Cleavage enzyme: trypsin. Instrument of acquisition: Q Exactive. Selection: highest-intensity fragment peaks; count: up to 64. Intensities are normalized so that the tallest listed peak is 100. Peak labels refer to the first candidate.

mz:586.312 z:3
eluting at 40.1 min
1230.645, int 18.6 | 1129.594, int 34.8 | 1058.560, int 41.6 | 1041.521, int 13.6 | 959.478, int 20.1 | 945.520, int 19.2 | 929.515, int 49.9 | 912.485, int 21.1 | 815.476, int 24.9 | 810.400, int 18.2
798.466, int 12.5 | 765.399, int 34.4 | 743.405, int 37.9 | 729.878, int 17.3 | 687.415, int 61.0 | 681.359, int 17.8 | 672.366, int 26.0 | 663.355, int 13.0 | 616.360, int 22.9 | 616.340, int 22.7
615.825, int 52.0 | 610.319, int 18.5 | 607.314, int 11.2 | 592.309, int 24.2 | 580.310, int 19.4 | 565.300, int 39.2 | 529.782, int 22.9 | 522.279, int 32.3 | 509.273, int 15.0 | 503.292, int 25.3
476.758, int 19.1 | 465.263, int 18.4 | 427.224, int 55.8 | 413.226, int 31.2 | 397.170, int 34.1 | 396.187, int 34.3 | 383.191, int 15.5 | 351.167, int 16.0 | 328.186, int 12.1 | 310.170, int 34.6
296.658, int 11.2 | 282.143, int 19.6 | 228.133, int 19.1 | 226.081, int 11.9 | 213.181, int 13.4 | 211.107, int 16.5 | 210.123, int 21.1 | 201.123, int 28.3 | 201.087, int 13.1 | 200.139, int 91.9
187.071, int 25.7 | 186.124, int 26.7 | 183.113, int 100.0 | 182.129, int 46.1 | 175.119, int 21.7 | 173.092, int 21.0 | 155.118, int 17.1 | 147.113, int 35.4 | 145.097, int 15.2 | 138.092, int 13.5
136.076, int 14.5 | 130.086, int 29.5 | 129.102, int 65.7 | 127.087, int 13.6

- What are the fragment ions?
  y1 147.11, y4 503.29, y6 687.42, y7 815.48, y8 929.52, y8^2 465.26, y9 1058.56, y9^2 529.78, y10 1129.59, y10^2 565.30, y11 1230.65, y11^2 615.83, y12^2 672.37, y13^2 729.88, y14^2 765.40, b2 228.13, y1-H2O 129.10, y1-NH3 130.09, y8-NH3 912.49, y9-NH3 1041.52, y11-NH3^2 607.31, y12-H2O^2 663.36, b2-H2O 210.12, b2-NH3 211.11, b3-NH3 282.14, b4-H2O 396.19, b4-NH3 397.17, b5-H2O 509.27, b6-H2O 610.32, b7-H2O 681.36, b8-H2O 810.40, a2 200.14, parent-H2O^3 580.31, TA-CO internal 145.10, TA internal 173.09, AD internal 187.07, AE internal 201.09

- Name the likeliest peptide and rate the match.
  1) QVADLTAENQALRAEK, high, 99%

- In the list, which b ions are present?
  b2.

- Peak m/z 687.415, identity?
  That peak, m/z 687.415, is y6: the last 6 residues (ALRAEK), charge 1+.

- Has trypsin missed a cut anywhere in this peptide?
  1: after R13.